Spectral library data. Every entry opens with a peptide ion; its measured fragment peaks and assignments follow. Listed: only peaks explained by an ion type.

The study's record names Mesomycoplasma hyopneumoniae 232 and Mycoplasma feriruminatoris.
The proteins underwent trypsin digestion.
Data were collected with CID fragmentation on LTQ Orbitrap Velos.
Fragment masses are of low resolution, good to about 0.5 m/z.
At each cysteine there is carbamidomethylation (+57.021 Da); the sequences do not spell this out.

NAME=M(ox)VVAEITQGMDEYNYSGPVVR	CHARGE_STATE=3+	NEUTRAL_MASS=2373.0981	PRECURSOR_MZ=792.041
346.2,9 "b3"
470.3,20 "y4"
527.4,52 "y5"
528.4,11 "y5+i"
546.4,10 "b5"
614.4,73 "y6"
615.5,14 "y6+i"
659.4,24 "b6"
660.5,9 "b6+i"
744.0,6 "y13(2+)"
808.1,6 "y14(2+)"
858.6,27 "y15(2+)"
873.6,13 "y8-18"
874.6,9 "y8-18+i"
881.1,100 "b15(2+)"
888.5,21 "b8"
889.5,9 "b8+i"
891.5,32 "y8"
892.6,10 "y8+i"
924.4,18 "b16(2+)"
944.1,34 "b17-18(2+)"
945.5,13 "b9"
952.9,5 "b17(2+)"
1006.2,6 "y18-18(2+)"
1051.3,17 "b19(2+)"
1054.6,10 "y9"
1076.6,13 "b10"
1077.6,7 "b10+i"
1100.8,50 "b20(2+)"
1191.6,5 "b11"
1298.8,6 "y11"
1320.8,18 "b12"
1321.8,7 "b12+i"
1483.7,5 "b13"
//
Probability correct: 0.99

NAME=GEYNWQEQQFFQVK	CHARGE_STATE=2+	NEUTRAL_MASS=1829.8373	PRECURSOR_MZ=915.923
356.2,9 "y3-18"
357.2,9 "y3-17"
374.2,15 "y3"
464.1,9 "b4"
521.3,46 "y4"
522.3,12 "y4+i"
622.3,8 "a5"
633.2,28 "b5-17"
634.2,9 "b5-17+i"
650.3,25 "b5"
651.3,10 "b5+i"
668.4,61 "y5"
669.4,21 "y5+i"
684.5,16 "y10(2+)"
741.6,9 "y11(2+)"
761.3,35 "b6-17"
762.3,14 "b6-17+i"
778.3,15 "b6"
779.4,19 "y6-17"
796.5,47 "y6"
797.5,20 "y6+i"
823.1,22 "y12(2+)"
890.5,7 "b7-17"
924.5,14 "y7"
925.5,10 "y7+i"
1018.5,16 "b8-17"
1019.5,8 "b8-17+i"
1035.5,18 "b8"
1053.6,100 "y8"
1054.5,54 "y8+i"
1146.5,14 "b9-17"
1147.5,10 "b9-17+i"
1163.6,21 "b9 or y9-18"
1164.6,30 "y9-17"
1165.6,17 "y9-17+i"
1181.6,88 "y9"
1182.6,56 "y9+i"
1293.6,14 "b10-17"
1294.5,10 "b10-17+i"
1310.6,16 "b10"
1311.6,13 "b10+i"
1367.7,33 "y10"
1368.7,24 "y10+i"
1440.6,12 "b11-17"
1457.7,15 "b11"
1458.7,11 "b11+i"
1481.8,9 "y11"
1482.7,8 "y11+i"
1585.7,12 "b12"
1586.7,13 "b12+i"
1667.8,8 "b13-17"
1684.8,20 "b13"
1685.8,17 "b13+i"
//
Probability correct: 0.99